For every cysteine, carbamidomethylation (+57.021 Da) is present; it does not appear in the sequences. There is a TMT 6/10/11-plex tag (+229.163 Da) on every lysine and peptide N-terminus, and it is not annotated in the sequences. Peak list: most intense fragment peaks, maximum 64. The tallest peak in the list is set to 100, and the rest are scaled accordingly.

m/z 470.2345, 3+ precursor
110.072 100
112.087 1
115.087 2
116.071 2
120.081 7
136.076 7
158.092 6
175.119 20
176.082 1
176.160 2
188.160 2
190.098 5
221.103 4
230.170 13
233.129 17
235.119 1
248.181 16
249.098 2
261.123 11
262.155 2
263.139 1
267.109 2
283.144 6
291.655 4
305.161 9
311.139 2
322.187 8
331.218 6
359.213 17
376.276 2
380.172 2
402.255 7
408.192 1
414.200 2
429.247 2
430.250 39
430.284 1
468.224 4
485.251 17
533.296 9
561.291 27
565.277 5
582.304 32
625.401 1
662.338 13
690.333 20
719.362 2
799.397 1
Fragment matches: y1 +R at 175.12, y2 +F at 322.19, y3 +Y at 485.25, y4 +P at 582.30, y4++ at 291.66, y5 +H at 719.36, b1 +E at 359.21, b2 +A at 430.25, b3 +M at 561.29, b4 +E at 690.33, b5++ +H at 414.20, y1-NH3 at 158.09, y2-NH3 at 305.16, y3-NH3 at 468.22, y4-NH3 at 565.28, y4-NH3++ at 283.14, a1 at 331.22, a2 at 402.26, a3 at 533.30, a4 at 662.34, int. PY-CO at 233.13, int. HP at 235.12, int. EH-H2O at 249.10, int. PY at 261.12, int. EH at 267.11, int. YF at 311.14, int. PYF at 408.19, imm H at 110.07, imm R-NH3 at 112.09, imm F at 120.08, imm Y at 136.08, tag ion at 230.17
Match: EAMEHPYFR
Est. probability: 99%
PTMs: only the fixed ones
Elemental formula: C61[13C]4H94N15[15N]O17S
Theoretical neutral mass: 1407.6808 Da
Mass error: +0.6 ppm
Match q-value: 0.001
Measured neutral mass: 1407.682 Da
Residues the ladder does not order: none

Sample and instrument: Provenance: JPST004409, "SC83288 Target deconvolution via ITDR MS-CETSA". The sample was taken from Plasmodium falciparum. The sample: run type: fraction series; material: live cells; treatment: SC83288 dose series and vehicle (DMSO); thermal challenge temperature: 37 °C; TMT channels: 10-point SC83288 concentration range and DMSO; fraction: 8. The protease here was trypsin. Instrument: Q Exactive, HCD.